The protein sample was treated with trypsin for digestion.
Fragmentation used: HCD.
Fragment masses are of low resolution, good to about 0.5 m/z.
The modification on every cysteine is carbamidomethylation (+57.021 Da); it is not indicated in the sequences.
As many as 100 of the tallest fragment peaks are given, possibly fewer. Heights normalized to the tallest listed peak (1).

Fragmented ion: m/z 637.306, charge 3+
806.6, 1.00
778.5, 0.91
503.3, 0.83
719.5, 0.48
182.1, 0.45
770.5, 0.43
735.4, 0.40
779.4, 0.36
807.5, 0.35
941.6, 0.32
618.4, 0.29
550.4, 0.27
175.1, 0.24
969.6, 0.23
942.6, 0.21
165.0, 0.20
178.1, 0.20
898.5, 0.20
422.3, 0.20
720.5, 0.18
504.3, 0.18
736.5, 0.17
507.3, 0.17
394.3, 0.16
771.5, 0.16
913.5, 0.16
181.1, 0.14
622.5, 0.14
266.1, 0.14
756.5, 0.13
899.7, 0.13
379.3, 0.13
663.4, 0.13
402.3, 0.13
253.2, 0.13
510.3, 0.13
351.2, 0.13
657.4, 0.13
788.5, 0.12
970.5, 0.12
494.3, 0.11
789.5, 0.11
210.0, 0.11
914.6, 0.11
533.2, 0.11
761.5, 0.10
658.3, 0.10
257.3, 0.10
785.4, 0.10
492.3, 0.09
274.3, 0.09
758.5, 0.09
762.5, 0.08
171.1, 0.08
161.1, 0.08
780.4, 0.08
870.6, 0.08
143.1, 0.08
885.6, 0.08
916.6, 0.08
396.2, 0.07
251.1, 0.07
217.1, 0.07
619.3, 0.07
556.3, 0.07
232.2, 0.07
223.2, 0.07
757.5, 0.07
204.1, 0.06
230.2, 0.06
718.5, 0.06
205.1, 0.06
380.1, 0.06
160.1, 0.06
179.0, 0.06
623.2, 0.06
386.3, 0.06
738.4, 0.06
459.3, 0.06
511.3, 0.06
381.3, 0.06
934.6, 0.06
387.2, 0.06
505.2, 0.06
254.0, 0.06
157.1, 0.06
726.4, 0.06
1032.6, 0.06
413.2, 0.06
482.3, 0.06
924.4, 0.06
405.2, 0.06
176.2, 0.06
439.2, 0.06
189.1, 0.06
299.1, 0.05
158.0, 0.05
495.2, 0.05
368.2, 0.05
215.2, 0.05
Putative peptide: unassigned
Neutral mass: 1908.896 Da